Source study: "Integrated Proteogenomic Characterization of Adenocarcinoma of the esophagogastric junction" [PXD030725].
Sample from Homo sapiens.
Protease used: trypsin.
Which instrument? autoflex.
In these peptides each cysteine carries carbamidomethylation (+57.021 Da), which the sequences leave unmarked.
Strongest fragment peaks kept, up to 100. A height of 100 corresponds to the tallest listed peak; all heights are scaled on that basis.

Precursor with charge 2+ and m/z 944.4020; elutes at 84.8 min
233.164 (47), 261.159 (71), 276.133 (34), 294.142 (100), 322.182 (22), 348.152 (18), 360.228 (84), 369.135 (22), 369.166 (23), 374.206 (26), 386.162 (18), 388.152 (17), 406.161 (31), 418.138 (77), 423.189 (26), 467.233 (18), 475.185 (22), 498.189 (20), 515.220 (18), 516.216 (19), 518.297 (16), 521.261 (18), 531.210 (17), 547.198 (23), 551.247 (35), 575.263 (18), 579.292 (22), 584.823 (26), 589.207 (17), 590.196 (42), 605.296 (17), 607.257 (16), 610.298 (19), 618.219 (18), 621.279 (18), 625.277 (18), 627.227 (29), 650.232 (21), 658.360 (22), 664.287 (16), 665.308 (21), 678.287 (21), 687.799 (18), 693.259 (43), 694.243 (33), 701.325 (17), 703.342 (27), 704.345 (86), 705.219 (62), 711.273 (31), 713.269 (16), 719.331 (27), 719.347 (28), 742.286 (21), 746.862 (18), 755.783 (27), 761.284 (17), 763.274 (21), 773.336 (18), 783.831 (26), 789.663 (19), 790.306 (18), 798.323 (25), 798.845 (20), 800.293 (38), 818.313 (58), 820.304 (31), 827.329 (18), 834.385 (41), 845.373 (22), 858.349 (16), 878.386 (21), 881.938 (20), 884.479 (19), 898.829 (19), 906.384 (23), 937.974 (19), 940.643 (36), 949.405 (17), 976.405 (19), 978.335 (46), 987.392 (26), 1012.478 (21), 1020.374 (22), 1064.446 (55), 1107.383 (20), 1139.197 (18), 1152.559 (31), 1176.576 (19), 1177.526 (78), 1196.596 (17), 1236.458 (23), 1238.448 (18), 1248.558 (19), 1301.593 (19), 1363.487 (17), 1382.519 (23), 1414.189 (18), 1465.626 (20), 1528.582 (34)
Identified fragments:
y2: 294.142
y3: 423.189
y4: 551.247
y5: 711.273
y12: 1528.582
b2: 261.159
b3: 360.228
b6: 703.342
b7: 834.385
b8: 949.405
b9: 1064.446
b10: 1177.526
b12: 1465.626
y2-18: 276.133
y3-17: 406.161
y5-18: 693.259
y5-17: 694.243
a2: 233.164
CQE internal: 418.138
MDDI internal: 475.185
PDMMD internal: 590.196
PDMMDD internal: 705.219
Best candidate: FLVPDMMDDICQEQF
Reliability: 99%
Calculated mass: 1886.7889 Da
Intensity explained: 37%
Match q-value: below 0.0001
Protein match: KH domain-containing, RNA-binding, signal transduction-associated protein 1 (KHDRBS1, Q07666)
Taxon: Homo sapiens